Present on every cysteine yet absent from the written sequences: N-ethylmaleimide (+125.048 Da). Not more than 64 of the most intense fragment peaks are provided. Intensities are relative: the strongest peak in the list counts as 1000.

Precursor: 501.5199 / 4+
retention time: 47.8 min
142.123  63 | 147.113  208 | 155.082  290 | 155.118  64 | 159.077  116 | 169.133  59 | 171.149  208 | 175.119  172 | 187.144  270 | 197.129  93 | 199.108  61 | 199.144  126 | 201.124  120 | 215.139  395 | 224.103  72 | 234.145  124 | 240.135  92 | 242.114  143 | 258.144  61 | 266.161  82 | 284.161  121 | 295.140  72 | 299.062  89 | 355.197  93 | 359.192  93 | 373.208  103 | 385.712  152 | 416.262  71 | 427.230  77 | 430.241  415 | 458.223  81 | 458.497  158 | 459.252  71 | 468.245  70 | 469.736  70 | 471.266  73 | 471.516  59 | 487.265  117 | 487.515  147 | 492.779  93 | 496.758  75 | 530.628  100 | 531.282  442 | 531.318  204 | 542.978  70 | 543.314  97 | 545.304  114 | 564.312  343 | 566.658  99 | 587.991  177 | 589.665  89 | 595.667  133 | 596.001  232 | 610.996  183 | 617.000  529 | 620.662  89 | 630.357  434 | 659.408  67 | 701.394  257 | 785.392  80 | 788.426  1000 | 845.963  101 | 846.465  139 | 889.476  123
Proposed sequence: GPSATTRPAM(ox)TSAVKPTVSK - fairly confident
Modifications: oxidation on M10; Formula: C84H147N25O29S; Theoretical neutral mass: 2002.0517 Da; Precursor error: -0.6 ppm; Explained intensity: 36%; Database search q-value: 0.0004; Stretches of unproven order: T6-V14, P16-V18
Fragment assignments: 147.11: y1, 234.15: y2, 531.32: y5, 266.16: y5^2, 659.41: y6, 530.63: y15^3, 845.96: y16^2, 564.31: y16^3, 587.99: y17^3, 617.00: y18^3, 487.27: y19^4, 155.08: b2, 242.11: b3, 224.10: b3-H2O, 295.14: b4-H2O, 240.14: internal SAV-H2O, 258.14: internal SAV, 359.19: internal TSAV, 430.24: internal ATTR, 458.22: internal PSATT, 487.52: y19^4 iso1, 846.47: y16^2 iso1

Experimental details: Sample source (organism): Drosophila melanogaster. Experimental condition: strain: S2R+; material: cells; genotype: control knockdown (lacZ dsRNA). Digestion enzyme: trypsin. Acquisition details: instrument Q Exactive Plus, fragmentation HCD.